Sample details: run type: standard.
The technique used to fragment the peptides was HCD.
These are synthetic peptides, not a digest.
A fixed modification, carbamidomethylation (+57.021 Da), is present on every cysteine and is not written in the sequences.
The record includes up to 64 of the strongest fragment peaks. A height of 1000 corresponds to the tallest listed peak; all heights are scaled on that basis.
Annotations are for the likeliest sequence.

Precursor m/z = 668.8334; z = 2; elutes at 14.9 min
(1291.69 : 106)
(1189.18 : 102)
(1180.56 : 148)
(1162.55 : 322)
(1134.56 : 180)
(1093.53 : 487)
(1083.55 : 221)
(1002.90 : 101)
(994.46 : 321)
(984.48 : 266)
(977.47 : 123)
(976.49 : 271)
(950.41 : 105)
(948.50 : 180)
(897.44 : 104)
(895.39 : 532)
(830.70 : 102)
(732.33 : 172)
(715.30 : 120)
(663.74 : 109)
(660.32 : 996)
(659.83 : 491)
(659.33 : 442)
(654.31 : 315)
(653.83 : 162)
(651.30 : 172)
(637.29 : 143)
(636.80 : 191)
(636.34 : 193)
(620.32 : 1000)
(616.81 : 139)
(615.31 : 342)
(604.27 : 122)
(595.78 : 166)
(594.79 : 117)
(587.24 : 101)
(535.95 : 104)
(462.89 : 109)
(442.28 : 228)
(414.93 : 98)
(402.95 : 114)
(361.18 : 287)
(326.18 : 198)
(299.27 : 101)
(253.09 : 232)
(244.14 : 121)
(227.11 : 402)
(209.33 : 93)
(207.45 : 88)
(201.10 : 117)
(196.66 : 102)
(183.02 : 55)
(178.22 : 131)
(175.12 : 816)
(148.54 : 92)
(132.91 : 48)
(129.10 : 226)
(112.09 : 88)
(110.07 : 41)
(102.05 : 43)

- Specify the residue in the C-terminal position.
  It is arginine (R).

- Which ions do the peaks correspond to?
  Imm-E 102.05
Imm-R-NH3 112.09
y1 175.12
b2-NH3 227.11
b2 244.14
b3-NH3 326.18
y3 361.18
b4 442.28
y5-NH3 587.24
y5 604.27
y10-NH3++ 616.81
precursor-H2O++ 659.83
precursor-NH3++ 660.32
y6-NH3 715.30
y6 732.33
y7 895.39
b8 976.49
y8 994.46
y9 1093.53
a10 1134.56
b10 1162.55

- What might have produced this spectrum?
  SRVVYQNEGER
Certainty: 0.99